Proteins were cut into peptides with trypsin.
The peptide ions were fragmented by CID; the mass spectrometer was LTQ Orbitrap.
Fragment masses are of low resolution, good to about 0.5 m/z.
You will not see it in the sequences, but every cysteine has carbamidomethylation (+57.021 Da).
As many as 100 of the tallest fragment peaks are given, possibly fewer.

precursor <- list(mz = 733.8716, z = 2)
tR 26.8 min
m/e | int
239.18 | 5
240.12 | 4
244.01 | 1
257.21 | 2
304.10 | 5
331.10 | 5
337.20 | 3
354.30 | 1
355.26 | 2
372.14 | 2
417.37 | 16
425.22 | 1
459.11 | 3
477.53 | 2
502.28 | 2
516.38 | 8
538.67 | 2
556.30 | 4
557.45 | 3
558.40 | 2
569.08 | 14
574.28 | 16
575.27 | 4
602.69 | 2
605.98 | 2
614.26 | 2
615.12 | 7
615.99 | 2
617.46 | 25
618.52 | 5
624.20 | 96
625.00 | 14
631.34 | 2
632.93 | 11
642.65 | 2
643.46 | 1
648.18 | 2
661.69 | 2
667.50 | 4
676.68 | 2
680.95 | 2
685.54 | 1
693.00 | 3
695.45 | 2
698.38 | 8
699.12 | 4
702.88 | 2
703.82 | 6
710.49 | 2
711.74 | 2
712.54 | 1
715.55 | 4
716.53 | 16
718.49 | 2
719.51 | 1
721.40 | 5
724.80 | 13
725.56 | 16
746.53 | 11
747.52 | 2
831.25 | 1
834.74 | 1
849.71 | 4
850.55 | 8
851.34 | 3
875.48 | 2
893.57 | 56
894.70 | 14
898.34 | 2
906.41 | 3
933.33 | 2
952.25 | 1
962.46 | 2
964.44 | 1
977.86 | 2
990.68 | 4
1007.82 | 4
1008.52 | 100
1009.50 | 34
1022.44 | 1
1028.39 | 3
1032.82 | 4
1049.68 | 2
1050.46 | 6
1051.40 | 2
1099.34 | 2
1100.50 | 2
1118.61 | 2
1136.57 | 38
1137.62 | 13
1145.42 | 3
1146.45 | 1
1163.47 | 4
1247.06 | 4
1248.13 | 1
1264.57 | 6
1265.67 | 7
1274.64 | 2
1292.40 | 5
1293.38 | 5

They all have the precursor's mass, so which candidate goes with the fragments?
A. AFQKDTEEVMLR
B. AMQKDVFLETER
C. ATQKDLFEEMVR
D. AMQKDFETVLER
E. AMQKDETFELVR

D, namely AMQKDFETVLER. The b and y ions that match come to 4 for A, 15 for B, 4 for C, 21 for D and 13 for E.

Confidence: near certain
Labelled peaks: 304.10 -> y2 | 331.10 -> b3 | 417.37 -> y3 | 459.11 -> b4 | 516.38 -> y4 | 556.30 -> b5-H2O | 569.08 -> y9 2+ | 574.28 -> b5 | 575.27 -> b5 iso1 | 617.46 -> y5 | 618.52 -> y5 iso1 | 624.20 -> y10-H2O 2+ | 632.93 -> y10 2+ | 698.38 -> y11 2+ | 721.40 -> b6 | 724.80 -> p-H2O 2+ | 746.53 -> y6 | 747.52 -> y6 iso1 | 850.55 -> b7 | 893.57 -> y7 | 894.70 -> y7 iso1 | 990.68 -> y8-H2O | 1008.52 -> y8 | 1009.50 -> y8 iso1 | 1050.46 -> b9 | 1051.40 -> b9 iso1 | 1136.57 -> y9 | 1137.62 -> y9 iso1 | 1163.47 -> b10 | 1274.64 -> b11-H2O